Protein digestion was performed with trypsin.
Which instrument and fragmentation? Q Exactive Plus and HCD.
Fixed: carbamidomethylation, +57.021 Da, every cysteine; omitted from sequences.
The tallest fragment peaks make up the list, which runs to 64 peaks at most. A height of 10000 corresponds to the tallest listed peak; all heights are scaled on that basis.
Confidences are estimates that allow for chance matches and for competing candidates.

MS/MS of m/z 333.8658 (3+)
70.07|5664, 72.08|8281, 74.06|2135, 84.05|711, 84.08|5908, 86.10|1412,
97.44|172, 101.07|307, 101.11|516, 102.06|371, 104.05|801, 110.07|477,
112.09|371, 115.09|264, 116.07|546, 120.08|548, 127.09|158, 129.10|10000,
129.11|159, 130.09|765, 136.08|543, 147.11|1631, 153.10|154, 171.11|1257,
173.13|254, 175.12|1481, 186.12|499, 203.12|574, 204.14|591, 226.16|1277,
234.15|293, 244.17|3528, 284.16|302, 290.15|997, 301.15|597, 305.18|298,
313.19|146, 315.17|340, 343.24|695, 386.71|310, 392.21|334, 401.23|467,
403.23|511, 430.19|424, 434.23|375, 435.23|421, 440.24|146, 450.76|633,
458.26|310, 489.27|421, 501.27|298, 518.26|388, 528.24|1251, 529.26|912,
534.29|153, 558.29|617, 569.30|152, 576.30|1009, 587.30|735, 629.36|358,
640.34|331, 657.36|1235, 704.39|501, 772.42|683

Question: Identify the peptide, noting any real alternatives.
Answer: VKGKEDVPK
How sure: confident, 99%

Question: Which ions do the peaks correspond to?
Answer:
P immonium: 70.07
V immonium: 72.08
y1^2: 74.06
E-H2O immonium: 84.05
K-NH3 immonium: 84.08
K immonium: 101.11
E immonium: 102.06
y1-H2O: 129.10
y1-NH3: 130.09
y1: 147.11
y2-H2O: 226.16
y2: 244.17
int GKE: 315.17
y3: 343.24
y7^2: 386.71
int GKED: 430.19
y8^2: 450.76
y4: 458.26
y5-H2O: 569.30
y5: 587.30
a6: 629.36
b6-NH3: 640.34
b6: 657.36
y7: 772.42

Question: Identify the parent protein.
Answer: Ankyrin-2 (Ank2, Q8C8R3), residues 1758 to 1766.